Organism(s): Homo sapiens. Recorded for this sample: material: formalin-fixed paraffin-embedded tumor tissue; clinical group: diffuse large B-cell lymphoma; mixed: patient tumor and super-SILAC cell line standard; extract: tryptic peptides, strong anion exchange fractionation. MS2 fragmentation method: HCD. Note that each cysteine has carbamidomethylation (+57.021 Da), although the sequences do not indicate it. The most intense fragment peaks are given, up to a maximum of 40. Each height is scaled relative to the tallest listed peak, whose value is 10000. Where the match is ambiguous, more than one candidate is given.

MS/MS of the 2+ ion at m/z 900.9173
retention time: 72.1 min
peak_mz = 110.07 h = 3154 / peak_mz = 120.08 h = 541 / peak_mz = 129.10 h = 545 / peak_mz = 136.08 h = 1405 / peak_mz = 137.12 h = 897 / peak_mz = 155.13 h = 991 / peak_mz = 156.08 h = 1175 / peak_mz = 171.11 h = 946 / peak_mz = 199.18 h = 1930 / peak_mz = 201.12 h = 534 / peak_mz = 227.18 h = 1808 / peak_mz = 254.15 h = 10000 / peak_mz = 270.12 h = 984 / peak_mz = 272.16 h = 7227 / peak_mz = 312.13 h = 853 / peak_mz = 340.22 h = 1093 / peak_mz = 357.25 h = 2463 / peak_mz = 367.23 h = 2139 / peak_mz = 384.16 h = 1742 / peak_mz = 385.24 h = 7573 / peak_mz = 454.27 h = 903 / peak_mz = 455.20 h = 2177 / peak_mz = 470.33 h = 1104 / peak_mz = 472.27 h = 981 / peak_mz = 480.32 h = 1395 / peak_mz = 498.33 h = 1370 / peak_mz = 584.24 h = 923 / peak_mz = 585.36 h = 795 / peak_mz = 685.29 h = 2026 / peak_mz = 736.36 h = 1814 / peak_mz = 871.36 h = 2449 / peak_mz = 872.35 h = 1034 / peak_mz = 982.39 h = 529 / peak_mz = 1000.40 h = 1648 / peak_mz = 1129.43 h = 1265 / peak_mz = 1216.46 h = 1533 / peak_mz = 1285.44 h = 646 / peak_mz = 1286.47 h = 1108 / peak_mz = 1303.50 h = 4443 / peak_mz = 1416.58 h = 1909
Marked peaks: 156.08: y1 | 270.12: y2 | 384.16: y3 | 455.20: y4 | 584.24: y5 | 685.29: y6 | 871.36: y8 | 1000.40: y9 | 1129.43: y10 | 1216.46: y11 | 1303.50: y12 | 1416.58: y13 | 272.16: b3 | 385.24: b4 | 498.33: b5 | 585.36: b6 | 982.39: y9-H2O | 1286.47: y12-NH3 | 254.15: b3-H2O | 367.23: b4-H2O | 480.32: b5-H2O | 357.25: a4 | 470.33: a5 | 199.18: int. IL-CO | 201.12: int. IS | 227.18: int. IL | 110.07: imm. H
Peptide call: GTILISSEEGETEANNH (almost certain, 98%)
Calculated mass: 1799.8174 Da
Cleavages seen: 13 of 16
Protein match: SUMO-activating enzyme subunit 2 (UBA2, Q9UBT2)
Species: Homo sapiens
Precursor neutral mass: 1799.820 Da
Order not shown by the fragments: G1-I3, G10-E11